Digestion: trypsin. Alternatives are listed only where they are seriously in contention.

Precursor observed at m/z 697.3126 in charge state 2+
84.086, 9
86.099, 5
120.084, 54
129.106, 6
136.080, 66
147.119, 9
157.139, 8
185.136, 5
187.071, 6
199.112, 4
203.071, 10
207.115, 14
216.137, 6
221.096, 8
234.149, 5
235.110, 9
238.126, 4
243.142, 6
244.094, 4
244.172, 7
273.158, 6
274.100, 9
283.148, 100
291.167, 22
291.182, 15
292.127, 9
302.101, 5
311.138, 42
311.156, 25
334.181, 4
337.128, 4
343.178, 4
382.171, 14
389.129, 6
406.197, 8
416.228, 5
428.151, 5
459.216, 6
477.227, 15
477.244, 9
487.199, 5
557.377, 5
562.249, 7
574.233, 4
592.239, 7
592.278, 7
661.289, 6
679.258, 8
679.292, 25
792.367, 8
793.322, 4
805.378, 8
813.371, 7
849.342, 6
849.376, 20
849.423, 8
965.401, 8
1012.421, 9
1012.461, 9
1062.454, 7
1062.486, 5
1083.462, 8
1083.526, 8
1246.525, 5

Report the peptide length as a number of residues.
13 residues in total.

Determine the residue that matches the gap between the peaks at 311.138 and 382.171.
The distance between the peaks is 71.033, which fits the residue mass of alanine (A), 71.037.

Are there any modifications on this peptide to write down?
No reportable modification.

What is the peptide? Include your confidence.
1. FYAYGISDADGSK | 0.99

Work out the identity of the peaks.
y2 = 234.149 | y3 = 291.167 | y4 = 406.197 | y5 = 477.227 | y6 = 592.239 | y7 = 679.292 | y8 = 792.367 | y9 = 849.376 | y10 = 1012.461 | y11 = 1083.526 | y12 = 1246.525 | b2 = 311.138 | b3 = 382.171 | y2-H2O = 216.137 | y3-H2O = 273.158 | y5-H2O = 459.216 | y6-H2O = 574.233 | y7-H2O = 661.289 | a1 = 120.084 | a2 = 283.148 | DA internal = 187.071 | YA-CO internal = 207.115 | YG internal = 221.096 | YA internal = 235.110 | ADG internal = 244.094 | SDA internal = 274.100 | AYG internal = 292.127 | DAD internal = 302.101 | YGI internal = 334.181 | SDAD internal = 389.129

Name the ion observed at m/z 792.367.
The signal at m/z 792.367 corresponds to y8, namely the last 8 residues (ISDADGSK), charge 1+.

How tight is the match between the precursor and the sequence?
m/z calculated: 697.3172. Resulting error: -6.5 ppm.